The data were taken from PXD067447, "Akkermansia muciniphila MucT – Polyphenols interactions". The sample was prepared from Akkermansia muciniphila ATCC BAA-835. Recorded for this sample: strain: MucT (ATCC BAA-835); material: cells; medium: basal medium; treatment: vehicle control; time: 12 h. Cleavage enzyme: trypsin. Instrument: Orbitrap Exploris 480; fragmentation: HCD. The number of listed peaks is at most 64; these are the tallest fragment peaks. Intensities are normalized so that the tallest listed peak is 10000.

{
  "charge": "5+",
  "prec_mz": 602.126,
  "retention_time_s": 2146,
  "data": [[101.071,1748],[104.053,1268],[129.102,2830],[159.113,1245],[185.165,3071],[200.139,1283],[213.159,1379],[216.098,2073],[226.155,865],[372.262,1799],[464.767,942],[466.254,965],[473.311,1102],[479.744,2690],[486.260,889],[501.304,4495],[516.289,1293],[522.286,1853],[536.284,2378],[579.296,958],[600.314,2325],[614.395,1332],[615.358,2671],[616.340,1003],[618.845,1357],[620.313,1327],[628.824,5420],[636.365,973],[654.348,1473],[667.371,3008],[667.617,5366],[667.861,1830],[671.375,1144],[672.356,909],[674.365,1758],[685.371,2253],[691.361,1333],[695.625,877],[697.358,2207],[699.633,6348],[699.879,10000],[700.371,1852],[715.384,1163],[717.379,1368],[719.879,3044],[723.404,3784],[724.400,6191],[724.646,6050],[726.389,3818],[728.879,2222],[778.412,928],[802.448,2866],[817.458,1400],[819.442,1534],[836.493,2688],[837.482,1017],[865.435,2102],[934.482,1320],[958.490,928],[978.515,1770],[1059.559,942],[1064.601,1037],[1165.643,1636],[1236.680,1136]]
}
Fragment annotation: y3+ = 372.262; y4+ = 473.311; y5+ = 636.365; y6+ = 723.404; y7+ = 836.493; y9+ = 1064.601; y10+ = 1165.643; y11+ = 1236.680; y11++ = 618.845; y13++ = 726.389; y15++ = 819.442; b8+ = 958.490; b8++ = 479.744; b9++ = 536.284; b10++ = 600.314; b11++ = 628.824; b12++ = 685.371; b13++ = 728.879; b13+++ = 486.260; b14++ = 778.412; y1-H2O+ = 129.102; y12-NH3++ = 674.365; y13-H2O++ = 717.379; b11-NH3++ = 620.313; b13-H2O++ = 719.879; immonium Q = 101.071; immonium M = 104.053
Best match: KMRDVAQEIQGLSVSQATDILSYTPKK
Est. probability: 0.99
Other candidates: none
Modifications: none | Molecular formula: C130H220N36O43S | Calculated mass: 3005.5856 Da | Bonds covered: 15 of 26 | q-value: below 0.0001 | Measured neutral mass: 3005.594 Da
Another precursor seems to contribute: ISFRELANAGMIPGVTK/3 at m/z 602.00, with y5+ = 501.304; y8+ = 802.448; b7+ = 817.458; b10+ = 1059.559